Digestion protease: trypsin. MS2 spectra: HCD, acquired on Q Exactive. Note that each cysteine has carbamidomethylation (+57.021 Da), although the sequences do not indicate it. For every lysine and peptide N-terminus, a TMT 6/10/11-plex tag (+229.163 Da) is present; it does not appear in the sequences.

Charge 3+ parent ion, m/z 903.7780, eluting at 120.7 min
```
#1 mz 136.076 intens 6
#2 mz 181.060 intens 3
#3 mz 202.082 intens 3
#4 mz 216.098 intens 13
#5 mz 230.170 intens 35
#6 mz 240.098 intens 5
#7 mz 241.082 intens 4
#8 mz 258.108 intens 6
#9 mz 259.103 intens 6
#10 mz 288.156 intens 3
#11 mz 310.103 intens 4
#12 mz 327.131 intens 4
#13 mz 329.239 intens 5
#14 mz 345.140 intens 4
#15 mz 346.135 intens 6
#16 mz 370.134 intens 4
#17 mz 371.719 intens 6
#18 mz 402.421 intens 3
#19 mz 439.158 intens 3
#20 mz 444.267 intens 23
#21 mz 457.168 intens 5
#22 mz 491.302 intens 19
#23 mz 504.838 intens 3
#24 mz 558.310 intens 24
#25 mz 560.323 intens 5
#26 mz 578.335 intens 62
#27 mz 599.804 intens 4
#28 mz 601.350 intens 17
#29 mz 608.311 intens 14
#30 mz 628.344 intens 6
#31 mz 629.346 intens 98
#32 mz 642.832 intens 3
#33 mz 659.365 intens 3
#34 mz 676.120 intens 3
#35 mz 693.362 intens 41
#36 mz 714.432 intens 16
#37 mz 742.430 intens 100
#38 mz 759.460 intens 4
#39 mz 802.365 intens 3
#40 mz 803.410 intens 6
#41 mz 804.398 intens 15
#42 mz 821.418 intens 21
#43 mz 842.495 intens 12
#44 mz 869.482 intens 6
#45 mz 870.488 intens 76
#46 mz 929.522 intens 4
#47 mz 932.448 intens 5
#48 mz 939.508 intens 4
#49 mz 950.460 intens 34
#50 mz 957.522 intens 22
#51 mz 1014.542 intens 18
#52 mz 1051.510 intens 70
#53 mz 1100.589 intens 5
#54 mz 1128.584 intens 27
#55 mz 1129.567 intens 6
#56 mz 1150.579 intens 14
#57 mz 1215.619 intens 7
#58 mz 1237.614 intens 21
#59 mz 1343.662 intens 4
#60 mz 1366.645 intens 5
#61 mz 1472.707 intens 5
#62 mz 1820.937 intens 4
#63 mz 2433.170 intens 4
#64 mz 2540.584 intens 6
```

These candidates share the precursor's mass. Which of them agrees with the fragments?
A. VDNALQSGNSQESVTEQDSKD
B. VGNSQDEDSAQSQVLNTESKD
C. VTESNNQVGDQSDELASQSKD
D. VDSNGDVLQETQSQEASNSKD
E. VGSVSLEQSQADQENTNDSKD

Option A. Count the b and y ions that match: 20 for A, 3 for B, 3 for C, 4 for D and 4 for E.

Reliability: 0.99
Explained peaks: {"491.302": "y2", "578.335": "y3", "693.362": "y4", "821.418": "y5", "950.460": "y6", "1051.510": "y7", "1150.579": "y8", "1237.614": "y9", "1366.645": "y10", "329.239": "b1", "444.267": "b2", "558.310": "b3", "629.346": "b4", "742.430": "b5", "870.488": "b6", "957.522": "b7", "1014.542": "b8", "1128.584": "b9", "1215.619": "b10", "1472.707": "b12", "560.323": "y3-H2O", "803.410": "y5-H2O", "804.398": "y5-NH3", "932.448": "y6-H2O", "939.508": "b7-H2O", "601.350": "a4", "714.432": "a5", "842.495": "a6", "929.522": "a7", "1100.589": "a9", "202.082": "internal NS", "216.098": "internal QS", "240.098": "internal QE-H2O", "258.108": "internal QE", "259.103": "internal SGN", "288.156": "internal SVT", "327.131": "internal SQE-H2O", "345.140": "internal SQE", "346.135": "internal SGNS", "230.170": "whole tag"}